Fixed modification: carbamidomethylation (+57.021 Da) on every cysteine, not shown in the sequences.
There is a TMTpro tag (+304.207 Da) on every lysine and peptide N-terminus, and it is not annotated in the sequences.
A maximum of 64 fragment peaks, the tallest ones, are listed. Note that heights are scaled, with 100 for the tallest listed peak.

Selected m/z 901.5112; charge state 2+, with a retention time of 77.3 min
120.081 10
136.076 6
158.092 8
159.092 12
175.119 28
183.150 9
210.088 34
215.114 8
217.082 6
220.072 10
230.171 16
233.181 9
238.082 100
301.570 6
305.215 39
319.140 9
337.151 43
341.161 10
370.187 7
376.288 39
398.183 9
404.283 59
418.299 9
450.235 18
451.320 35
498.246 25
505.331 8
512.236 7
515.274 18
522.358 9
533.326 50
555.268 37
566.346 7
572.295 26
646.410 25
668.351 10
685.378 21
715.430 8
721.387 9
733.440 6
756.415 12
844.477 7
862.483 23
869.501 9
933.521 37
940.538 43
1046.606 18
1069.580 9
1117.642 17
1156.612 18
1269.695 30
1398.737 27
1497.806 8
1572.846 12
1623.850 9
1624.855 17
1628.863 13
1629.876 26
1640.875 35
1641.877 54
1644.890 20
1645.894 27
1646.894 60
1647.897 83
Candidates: {"VELSEALALGPGWR": "99%"}
Elemental formula: C76[13C]7H133N19[15N]2O23 | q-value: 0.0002 | Order not shown by the fragments: P11-W13
Peaks accounted for: 158.092 = y1-NH3, 159.092 = immonium W, 175.119 = y1, 217.082 = int SE, 305.215 = cleaved tag, 341.161 = int PGW, 376.288 = a1, 398.183 = int GPGW, 404.283 = b1, 498.246 = y4-NH3, 505.331 = a2, 515.274 = y4, 533.326 = b2, 555.268 = y5-NH3, 572.295 = y5, 646.410 = b3, 668.351 = y6-NH3, 685.378 = y6, 715.430 = b4-H2O, 733.440 = b4, 756.415 = y7, 844.477 = b5-H2O, 862.483 = b5, 869.501 = y8, 933.521 = b6, 940.538 = y9, 1046.606 = b7, 1069.580 = y10, 1117.642 = b8, 1156.612 = y11, 1269.695 = y12, 1398.737 = y13

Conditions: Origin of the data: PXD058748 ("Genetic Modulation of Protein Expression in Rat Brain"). The biological source of the sample is Rattus norvegicus. Conditions of this sample: material: whole brain. Enzymatic digestion was performed using trypsin. Acquired on Orbitrap Fusion with HCD.